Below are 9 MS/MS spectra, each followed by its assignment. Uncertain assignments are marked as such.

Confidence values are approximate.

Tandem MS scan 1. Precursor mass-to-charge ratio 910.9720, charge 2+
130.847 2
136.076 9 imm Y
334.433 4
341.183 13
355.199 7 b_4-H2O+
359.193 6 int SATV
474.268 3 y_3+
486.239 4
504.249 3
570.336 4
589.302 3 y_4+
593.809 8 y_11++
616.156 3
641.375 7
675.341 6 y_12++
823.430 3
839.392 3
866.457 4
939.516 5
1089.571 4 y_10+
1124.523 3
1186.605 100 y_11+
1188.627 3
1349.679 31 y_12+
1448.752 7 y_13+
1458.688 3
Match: ISATVYPGSSGIVDIE(+57.02)R (very weak, 35%)

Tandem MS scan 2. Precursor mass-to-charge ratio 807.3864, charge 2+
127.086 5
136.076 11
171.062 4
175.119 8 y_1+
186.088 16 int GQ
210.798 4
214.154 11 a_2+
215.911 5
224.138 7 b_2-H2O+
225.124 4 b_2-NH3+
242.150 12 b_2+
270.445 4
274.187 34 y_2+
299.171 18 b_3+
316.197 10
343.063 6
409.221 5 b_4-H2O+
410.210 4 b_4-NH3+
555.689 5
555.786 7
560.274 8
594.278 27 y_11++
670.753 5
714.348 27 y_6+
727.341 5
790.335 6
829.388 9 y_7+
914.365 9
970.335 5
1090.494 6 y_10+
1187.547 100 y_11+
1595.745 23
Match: QLGQPGGFN(+0.98)NNPDVR (strong, 95%)
Monoisotopic mass: 1612.7594 Da; Matched intensity: 71%; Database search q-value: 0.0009; Residues whose order the peaks leave open: Q1-L2, G6-F8, N10-D13

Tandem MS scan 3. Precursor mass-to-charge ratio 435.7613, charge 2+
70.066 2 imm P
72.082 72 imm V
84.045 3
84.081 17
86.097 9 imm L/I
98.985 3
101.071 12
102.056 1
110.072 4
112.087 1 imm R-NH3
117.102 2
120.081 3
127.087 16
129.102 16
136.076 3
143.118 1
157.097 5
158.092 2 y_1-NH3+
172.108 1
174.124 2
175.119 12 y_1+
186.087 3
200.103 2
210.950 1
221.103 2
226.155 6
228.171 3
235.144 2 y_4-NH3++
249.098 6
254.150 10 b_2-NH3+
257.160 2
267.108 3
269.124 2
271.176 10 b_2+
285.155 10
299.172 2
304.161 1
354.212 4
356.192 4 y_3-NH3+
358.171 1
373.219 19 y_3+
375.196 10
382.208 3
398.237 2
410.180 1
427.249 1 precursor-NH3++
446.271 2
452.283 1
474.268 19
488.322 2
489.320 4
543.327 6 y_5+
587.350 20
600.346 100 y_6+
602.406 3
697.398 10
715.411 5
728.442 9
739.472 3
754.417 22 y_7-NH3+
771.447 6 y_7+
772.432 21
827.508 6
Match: VK(+43.01)GGIPTR (strong, 85%)
Monoisotopic mass: 869.5083 Da; Matched intensity: 52%; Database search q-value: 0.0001; Protein match: Aconitate hydratase B (acnB, Q9I2V5); Residues: 730-737; Residues whose order the peaks leave open: G4-I5, P6-T7

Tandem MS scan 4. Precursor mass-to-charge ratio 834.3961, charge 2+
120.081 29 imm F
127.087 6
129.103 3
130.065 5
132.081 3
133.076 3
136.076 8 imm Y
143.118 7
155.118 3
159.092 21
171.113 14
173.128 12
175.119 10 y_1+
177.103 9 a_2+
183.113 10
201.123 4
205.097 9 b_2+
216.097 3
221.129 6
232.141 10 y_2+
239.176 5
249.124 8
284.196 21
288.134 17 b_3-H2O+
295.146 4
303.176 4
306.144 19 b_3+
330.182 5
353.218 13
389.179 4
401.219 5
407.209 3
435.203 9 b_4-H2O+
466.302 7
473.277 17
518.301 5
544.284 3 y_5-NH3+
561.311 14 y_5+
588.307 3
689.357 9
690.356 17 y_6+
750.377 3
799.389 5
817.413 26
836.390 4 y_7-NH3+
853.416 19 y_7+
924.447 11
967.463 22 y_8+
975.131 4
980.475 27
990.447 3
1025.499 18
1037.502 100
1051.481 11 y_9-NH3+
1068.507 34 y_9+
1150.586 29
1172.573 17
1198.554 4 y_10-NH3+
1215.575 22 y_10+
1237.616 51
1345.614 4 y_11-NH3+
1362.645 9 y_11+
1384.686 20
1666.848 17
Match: GFTFFTNYESAK(+43.01)GR (strong, 85%)
Monoisotopic mass: 1666.7740 Da; Matched intensity: 34%; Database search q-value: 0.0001; Protein match: Pyridoxine/pyridoxamine 5'-phosphate oxidase (pdxH, Q9I4S5); Residues: 75-88; Residues whose order the peaks leave open: G1-F2, S10-K12

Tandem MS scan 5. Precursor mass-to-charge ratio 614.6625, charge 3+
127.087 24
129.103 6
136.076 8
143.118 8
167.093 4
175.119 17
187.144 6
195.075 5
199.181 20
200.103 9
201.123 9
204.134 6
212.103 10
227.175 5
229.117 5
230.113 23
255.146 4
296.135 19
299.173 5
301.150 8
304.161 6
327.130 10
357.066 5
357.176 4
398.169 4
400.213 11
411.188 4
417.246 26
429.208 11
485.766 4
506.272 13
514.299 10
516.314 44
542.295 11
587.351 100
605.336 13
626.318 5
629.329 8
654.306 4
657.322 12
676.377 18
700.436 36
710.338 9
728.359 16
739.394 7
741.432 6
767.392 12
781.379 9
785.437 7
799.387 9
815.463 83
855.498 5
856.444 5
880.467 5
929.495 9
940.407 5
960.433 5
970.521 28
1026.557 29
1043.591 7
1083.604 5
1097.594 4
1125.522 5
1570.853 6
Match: unassigned

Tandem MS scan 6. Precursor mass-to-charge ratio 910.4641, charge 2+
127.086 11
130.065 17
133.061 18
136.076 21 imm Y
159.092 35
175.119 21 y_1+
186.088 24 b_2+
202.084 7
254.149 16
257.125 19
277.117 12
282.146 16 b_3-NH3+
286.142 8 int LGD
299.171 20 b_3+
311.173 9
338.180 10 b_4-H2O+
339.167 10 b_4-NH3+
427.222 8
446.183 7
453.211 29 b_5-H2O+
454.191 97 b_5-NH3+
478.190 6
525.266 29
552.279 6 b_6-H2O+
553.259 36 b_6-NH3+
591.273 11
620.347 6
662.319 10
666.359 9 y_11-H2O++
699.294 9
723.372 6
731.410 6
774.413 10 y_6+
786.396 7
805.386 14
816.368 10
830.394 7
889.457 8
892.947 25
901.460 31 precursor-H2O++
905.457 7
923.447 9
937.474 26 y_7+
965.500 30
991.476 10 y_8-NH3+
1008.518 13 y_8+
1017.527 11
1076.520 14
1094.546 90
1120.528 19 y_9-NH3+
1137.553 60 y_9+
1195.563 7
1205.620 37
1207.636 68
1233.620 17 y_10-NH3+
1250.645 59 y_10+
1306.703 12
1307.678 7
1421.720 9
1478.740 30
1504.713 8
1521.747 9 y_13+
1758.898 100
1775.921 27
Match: QGLGDVIEAYEEVAK(+43.01)R (strong, 85%)
Monoisotopic mass: 1818.9112 Da; Matched intensity: 42%; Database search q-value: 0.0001; Protein match: Phosphoribosylaminoimidazole-succinocarboxamide synthase (purC, Q9I4W0); Residues: 216-231; Residues whose order the peaks leave open: Q1-G2, G4-V6, E11-K15

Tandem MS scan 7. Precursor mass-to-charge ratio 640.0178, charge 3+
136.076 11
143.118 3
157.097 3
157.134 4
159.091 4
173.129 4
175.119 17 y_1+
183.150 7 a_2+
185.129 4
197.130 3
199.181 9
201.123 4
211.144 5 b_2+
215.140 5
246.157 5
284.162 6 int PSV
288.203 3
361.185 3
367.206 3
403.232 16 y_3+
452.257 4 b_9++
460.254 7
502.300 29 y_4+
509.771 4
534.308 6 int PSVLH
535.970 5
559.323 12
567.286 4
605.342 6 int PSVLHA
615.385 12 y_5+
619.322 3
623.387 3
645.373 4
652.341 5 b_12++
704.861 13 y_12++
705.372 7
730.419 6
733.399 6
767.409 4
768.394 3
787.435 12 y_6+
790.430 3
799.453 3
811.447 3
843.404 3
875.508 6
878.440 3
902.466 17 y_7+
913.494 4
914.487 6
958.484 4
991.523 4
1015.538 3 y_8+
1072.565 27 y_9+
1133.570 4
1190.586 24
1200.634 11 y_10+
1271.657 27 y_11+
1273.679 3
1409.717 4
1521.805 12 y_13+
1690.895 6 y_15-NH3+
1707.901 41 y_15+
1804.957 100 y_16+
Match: IPSVLHAQGLDD(+57.02)IVVER (weak, 60%); or IPSVLHAQGLD(+57.02)DIVVER (very weak, 10%)

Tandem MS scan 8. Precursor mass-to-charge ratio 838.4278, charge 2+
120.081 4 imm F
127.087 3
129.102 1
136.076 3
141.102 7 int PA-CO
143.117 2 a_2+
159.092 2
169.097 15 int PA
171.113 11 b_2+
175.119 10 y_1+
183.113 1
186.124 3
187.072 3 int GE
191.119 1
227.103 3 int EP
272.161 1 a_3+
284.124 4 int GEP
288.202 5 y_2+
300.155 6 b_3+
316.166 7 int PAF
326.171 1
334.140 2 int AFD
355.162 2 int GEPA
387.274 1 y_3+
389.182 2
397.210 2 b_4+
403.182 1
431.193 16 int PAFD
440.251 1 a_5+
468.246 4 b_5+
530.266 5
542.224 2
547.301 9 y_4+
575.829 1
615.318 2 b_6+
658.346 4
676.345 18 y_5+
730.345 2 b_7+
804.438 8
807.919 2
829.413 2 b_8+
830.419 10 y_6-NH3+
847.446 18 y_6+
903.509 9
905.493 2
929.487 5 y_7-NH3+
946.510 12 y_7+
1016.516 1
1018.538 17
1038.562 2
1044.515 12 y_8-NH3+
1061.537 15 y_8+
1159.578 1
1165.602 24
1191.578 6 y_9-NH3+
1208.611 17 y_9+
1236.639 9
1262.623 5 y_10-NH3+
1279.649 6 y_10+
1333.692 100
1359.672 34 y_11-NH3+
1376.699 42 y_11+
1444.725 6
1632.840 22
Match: LGEPAFDVK(+43.01)EC(+57.02)VLR (strong, 90%)
Monoisotopic mass: 1674.8399 Da; Matched intensity: 58%; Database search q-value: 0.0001; Protein match: DNA-directed RNA polymerase subunit beta (rpoB, Q51561); Residues: 79-92; Residues whose order the peaks leave open: L1-G2

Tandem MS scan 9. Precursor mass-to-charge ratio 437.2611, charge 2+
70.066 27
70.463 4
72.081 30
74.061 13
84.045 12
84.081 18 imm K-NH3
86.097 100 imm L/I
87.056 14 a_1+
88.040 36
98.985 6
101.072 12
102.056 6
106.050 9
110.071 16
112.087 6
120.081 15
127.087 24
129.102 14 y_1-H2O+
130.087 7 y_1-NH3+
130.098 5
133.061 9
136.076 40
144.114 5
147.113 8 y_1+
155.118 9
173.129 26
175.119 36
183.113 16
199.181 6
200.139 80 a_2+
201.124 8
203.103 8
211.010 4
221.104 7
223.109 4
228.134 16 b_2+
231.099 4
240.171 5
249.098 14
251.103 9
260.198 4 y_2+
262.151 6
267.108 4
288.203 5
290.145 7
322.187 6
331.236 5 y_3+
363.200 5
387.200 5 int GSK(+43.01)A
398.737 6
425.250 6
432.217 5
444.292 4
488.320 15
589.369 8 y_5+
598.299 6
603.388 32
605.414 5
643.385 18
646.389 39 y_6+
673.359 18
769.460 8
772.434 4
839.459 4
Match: NLGSK(+43.01)AIK (moderate, 75%)

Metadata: The sample originates from Pseudomonas aeruginosa BWHPSA046. The protein sample was treated with trypsin for digestion. Run on Q Exactive Plus. Charge deconvolution was applied to those fragments whose charge was readable.